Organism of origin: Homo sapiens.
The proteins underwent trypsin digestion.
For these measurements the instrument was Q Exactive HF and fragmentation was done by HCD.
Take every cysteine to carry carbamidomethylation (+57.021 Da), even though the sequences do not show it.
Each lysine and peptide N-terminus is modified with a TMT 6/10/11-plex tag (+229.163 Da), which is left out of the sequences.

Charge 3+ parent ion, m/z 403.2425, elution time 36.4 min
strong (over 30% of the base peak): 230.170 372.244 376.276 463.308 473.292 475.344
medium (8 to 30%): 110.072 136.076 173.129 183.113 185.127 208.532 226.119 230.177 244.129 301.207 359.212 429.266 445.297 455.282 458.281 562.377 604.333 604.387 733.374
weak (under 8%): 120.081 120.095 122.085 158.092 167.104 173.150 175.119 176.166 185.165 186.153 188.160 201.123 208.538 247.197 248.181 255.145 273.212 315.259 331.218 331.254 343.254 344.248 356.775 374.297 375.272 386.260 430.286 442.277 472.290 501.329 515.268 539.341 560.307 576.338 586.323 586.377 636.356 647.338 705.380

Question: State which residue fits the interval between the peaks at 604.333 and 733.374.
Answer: The difference is 129.041, which corresponds to glutamate (E), residue mass 129.043.

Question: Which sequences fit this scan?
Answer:
#1 AATMEVK [0.99]

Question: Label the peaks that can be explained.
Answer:
230.170,cleaved tag
273.212,a1
301.207,b1
344.248,a2
359.212,y4-H2O++
372.244,b2
376.276,y1
445.297,a3
455.282,b3-H2O
473.292,b3
475.344,y2
576.338,a4
586.323,b4-H2O
586.377,y3-H2O
604.333,b4
604.387,y3
705.380,a5
733.374,b5

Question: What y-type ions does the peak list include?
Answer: y1, y2 and y3.

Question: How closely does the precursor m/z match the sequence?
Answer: The computed m/z is 403.2422; the error is therefore +0.7 ppm.